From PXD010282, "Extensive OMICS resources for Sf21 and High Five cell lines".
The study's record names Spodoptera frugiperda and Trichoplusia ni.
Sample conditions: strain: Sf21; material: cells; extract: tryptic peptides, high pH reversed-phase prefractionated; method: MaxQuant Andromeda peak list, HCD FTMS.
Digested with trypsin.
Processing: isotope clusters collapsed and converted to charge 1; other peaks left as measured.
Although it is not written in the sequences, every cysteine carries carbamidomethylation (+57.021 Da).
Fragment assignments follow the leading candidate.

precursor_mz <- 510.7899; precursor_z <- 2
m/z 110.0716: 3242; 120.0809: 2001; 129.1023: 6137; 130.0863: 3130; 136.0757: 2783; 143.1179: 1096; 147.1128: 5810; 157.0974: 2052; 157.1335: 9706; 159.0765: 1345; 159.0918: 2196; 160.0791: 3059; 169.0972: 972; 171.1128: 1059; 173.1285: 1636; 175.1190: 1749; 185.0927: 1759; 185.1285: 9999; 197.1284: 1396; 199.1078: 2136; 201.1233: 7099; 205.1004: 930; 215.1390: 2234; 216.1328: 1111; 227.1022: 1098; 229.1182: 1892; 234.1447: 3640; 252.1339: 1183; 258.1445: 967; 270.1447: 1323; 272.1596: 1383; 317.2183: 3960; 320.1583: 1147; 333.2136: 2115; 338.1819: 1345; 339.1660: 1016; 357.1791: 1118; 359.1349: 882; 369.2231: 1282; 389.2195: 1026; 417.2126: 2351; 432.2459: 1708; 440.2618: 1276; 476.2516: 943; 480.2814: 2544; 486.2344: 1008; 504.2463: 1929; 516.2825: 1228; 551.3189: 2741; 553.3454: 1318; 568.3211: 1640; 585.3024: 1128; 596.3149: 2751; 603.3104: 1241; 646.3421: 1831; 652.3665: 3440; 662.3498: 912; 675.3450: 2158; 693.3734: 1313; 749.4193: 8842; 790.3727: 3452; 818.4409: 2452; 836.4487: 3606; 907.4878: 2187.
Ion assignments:
147.1128: y1
234.1447: y2
333.2136: y3
480.2814: y4
551.3189: y5
652.3665: y6
749.4193: y7
836.4487: y8
907.4878: y9
185.1285: b2
272.1596: b3
129.1023: y1-H2O
130.0863: y1-NH3
216.1328: y2-H2O
818.4409: y8-H2O
157.1335: a2
157.0974: SP-CO internal
159.0765: AS internal
171.1128: PT-CO internal
185.0927: SP internal
199.1078: PT internal
252.1339: PTA-H2O internal
270.1447: PTA internal
320.1583: TAF internal
357.1791: ASPT internal
417.2126: PTAF internal
516.2825: PTAFV internal
603.3104: PTAFVS internal
120.0809: Imm-F
Possible identities:
- IASPTAFVSK	firm, 99%
PTMs: none; Elemental formula: C47H77N11O14; Share of listed intensity explained: 58%; Cleavages seen: 9 of 9; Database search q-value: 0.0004; Neutral mass: 1019.565 Da